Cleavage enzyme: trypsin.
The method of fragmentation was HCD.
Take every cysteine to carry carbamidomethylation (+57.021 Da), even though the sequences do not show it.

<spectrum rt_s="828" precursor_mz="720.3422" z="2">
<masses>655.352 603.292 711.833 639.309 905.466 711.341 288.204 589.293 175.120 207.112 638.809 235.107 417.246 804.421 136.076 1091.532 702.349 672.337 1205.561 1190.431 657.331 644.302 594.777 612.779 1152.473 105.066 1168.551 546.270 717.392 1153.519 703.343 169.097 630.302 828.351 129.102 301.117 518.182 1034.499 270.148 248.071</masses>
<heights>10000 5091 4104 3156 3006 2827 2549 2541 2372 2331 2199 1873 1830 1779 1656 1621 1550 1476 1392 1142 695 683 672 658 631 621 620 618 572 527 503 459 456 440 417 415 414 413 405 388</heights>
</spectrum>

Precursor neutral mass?
Using (m/z − 1.00728) × 2, the mass is 1438.670 Da.

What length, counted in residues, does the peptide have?
13 residues in total.

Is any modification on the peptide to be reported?
No modification to report.

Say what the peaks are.
175.120 y1; 288.204 y2; 417.246 y3; 589.293 y5; 717.392 y6; 804.421 y7; 905.466 y8; 1034.499 y9; 1091.532 y10; 546.270 y10 2+; 1205.561 y11; 603.292 y11 2+; 638.809 y12 2+; 235.107 b2; 1152.473 b11; 594.777 y11-NH3 2+; 630.302 y12-NH3 2+; 518.182 b5-NH3; 207.112 a2; 711.341 precursor-H2O 2+; 711.833 precursor-NH3 2+; 301.117 internal NGE; 136.076 immonium Y; 639.309 y12 2+ iso1

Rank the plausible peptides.
YANGETSKGDELR
Confidence: very high, 99%
Close rivals: n/a

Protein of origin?
Zinc finger MYM-type protein 3 (ZMYM3, Q14202), residues 1079 to 1091.